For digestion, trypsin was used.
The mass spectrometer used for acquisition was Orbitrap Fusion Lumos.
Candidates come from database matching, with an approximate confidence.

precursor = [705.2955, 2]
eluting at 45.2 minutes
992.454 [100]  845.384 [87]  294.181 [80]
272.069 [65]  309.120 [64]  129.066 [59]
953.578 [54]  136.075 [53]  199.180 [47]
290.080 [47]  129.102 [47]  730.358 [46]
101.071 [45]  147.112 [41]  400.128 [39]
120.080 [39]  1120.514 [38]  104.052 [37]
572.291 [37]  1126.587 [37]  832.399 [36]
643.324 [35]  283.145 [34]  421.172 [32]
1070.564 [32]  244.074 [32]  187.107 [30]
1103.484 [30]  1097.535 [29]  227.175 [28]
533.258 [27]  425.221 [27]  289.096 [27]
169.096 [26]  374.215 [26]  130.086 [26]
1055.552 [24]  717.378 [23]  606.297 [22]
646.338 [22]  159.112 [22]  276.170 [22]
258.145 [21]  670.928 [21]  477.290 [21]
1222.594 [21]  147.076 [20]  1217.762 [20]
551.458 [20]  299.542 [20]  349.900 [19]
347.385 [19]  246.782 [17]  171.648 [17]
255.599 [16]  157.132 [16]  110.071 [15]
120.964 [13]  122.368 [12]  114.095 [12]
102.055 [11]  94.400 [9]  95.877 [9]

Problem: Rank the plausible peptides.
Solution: EC[+57.0215]QFDSAFMFK 0.99

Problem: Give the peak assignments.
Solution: 101.071 -> Imm-Q; 102.055 -> a1; 104.052 -> Imm-M; 120.080 -> Imm-F; 129.102 -> y1-H2O; 130.086 -> y1-NH3; 147.112 -> y1; 272.069 -> b2-H2O; 276.170 -> y2-H2O; 290.080 -> b2; 294.181 -> y2; 400.128 -> b3-H2O; 421.172 -> int FDSA; 425.221 -> y3; 572.291 -> y4; 643.324 -> y5; 730.358 -> y6; 845.384 -> y7; 992.454 -> y8; 1103.484 -> y9-NH3; 1120.514 -> y9

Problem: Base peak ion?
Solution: The identity of the m/z 992.454 peak is y8: the last 8 residues (FDSAFMFK), charge 1+.

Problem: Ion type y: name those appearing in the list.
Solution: y1, y2, y3, y4, y5, y6, y7, y8 and y9.

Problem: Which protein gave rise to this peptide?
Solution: tRNA-2-methylthio-N(6)-dimethylallyladenosine synthase (miaB, A0A2D3LI31), residues 349 to 359.

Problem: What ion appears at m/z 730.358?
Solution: mz=730.358; ion=y6; description=the last 6 residues (SAFMFK), charge 1+